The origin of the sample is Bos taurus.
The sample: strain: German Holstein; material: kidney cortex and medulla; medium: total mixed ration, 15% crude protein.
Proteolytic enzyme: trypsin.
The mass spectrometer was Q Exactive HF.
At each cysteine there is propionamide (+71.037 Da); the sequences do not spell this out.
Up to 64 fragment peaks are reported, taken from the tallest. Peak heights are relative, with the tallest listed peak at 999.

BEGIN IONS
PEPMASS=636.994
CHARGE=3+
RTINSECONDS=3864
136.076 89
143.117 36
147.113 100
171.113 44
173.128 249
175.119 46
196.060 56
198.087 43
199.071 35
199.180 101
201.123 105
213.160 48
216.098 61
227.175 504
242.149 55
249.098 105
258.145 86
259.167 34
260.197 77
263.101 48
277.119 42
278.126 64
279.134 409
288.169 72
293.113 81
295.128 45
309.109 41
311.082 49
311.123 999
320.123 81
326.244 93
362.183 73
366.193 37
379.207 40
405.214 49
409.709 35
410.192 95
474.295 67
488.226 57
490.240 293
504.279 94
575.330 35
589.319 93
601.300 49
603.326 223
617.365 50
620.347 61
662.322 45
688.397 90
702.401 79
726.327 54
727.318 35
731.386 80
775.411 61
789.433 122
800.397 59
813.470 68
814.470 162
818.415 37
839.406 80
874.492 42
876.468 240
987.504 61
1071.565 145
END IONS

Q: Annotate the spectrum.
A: 490.240: b4, 876.468: y8, 603.326: b5, 789.433: y7, 249.098: b2, 147.113: y1, 589.319: y5, 731.386: b6, 702.401: y6, 260.197: y2, 362.183: b3, 474.295: y4, 987.504: y9-NH3, 800.397: b7-H2O, 379.207: internal HLQ, 366.193: b6 2+, 818.415: b7, 409.709: b7 2+, 575.330: a5

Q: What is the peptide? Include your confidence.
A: [-17.0265]-QHLQIQSSQSSLDDVIK, almost certain, 99%

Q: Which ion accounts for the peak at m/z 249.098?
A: For m/z 249.098, the assignment is b2: the first 2 residues (QH), charge 1+.

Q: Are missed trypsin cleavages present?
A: Missed sites: 0.

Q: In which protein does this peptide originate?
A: Glycine N-acyltransferase-like protein (LOC518623, F1MXS3), residues 99 to 115 (not unique: other genes encoding it, 1).